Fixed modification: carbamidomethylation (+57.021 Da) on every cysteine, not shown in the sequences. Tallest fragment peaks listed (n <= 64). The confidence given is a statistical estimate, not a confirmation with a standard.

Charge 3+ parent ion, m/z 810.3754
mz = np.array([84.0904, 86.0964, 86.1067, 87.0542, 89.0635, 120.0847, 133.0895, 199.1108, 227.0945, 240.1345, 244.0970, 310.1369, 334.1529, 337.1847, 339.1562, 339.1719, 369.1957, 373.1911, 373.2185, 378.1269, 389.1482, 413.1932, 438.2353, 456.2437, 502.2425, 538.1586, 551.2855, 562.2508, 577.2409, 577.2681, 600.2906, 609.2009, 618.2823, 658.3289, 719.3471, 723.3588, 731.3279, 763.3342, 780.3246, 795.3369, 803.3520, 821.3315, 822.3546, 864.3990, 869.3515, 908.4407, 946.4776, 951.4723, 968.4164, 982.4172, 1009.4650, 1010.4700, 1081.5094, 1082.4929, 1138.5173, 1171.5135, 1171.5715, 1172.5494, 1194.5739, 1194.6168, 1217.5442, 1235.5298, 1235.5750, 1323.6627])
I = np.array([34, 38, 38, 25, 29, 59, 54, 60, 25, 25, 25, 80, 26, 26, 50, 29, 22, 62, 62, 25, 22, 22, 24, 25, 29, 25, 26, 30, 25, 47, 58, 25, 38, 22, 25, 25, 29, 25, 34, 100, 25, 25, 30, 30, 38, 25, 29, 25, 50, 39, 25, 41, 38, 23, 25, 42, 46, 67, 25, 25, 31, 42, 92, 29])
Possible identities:
* VLCDFDAFLLPETLMSGM(ox)PEK (prob. 85%)
Formula: C108H169N23O34S3 | Calculated mass: 2428.1364 Da | Bond coverage: 8 of 20 | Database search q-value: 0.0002 | Protein: Uncharacterized protein (F7218_05970, A0A7K1P129) | Residues: 70-90 | Measured neutral mass: 2428.104 Da | Stretches of unproven order: V1-C3, D4-F8, T13-L14, M15-S16, G17-K21
Interpreted peaks: y(7) (795.3369), y(11) (1235.5750), b(3) (373.1911), b(8) (968.4164), y(5) (577.2681), y(11)-CH4SO (1171.5715), y(11)++ (618.2823), immonium L/I (86.0964), b(9) (1081.5094), y(11)-H2O (1217.5442), y(4)-H2O (502.2425), y(4)-CH4SO (456.2437), b(7)-H2O (803.3520), y(9) (1009.4650), y(10) (1138.5173), int DFD (378.1269), int CDFD (538.1586), b(10) (1194.5739), int LCD (389.1482)

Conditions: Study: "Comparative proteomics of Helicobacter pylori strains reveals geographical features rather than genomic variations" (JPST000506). Sample details: organism: Helicobacter pylori. Cleavage enzyme: trypsin.